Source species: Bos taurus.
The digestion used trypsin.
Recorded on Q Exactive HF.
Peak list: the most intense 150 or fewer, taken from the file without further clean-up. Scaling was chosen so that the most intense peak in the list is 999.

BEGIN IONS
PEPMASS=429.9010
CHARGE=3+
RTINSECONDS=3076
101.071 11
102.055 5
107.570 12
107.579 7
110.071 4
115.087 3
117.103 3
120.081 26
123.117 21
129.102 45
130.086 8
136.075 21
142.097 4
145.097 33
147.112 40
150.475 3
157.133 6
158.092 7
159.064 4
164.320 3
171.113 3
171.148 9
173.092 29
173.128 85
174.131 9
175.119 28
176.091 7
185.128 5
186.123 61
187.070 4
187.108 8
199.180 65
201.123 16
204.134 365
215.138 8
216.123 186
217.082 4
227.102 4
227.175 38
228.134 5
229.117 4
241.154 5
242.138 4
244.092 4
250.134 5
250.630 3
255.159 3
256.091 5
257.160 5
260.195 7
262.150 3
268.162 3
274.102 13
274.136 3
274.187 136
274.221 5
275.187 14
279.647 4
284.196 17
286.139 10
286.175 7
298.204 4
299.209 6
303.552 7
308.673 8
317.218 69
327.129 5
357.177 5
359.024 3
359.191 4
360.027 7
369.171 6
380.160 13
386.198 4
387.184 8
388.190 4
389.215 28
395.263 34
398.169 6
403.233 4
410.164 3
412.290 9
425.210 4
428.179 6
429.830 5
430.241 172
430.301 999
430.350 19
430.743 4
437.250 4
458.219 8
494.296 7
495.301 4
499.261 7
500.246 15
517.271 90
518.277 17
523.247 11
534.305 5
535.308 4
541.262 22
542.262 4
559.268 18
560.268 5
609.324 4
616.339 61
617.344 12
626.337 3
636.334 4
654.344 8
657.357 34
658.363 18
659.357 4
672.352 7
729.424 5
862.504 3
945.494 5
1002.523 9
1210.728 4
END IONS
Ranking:
1. TAIGDTLVQDVR, 0.99
Chemical formula: C54H94N16O20
Calculated mass: 1286.6830 Da
Precursor mass error: -1.4 ppm
Intensity explained: 20%
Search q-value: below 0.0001
Order not fixed by the main ion series: T1-A2
What each peak is:
274.19  y2
517.27  y4
616.34  y5
145.10  a2
173.09  b2
389.22  y3
175.12  y1
541.26  b6-H2O
559.27  b6
518.28  y4 isotope
500.25  y4-NH3
275.19  y2 isotope
274.10  int(GDT)
617.34  y5 isotope
101.07  immonium Q
286.14  int(IGD)
1002.52  y9
458.22  b5
654.34  b7-H2O
308.67  y5 2+
387.18  int(IGDT)
672.35  b7
499.26  y4-H2O
286.18  b3
158.09  y1-NH3
256.09  int(GDT-H2O)
729.42  y6
560.27  b6 isotope
945.49  y8
257.16  y2-NH3
357.18  int(AIGD)
250.13  y4-H2O 2+
542.26  b6-H2O isotope
388.19  int(IGDT) isotope
250.63  y4-NH3 2+
268.16  b3-H2O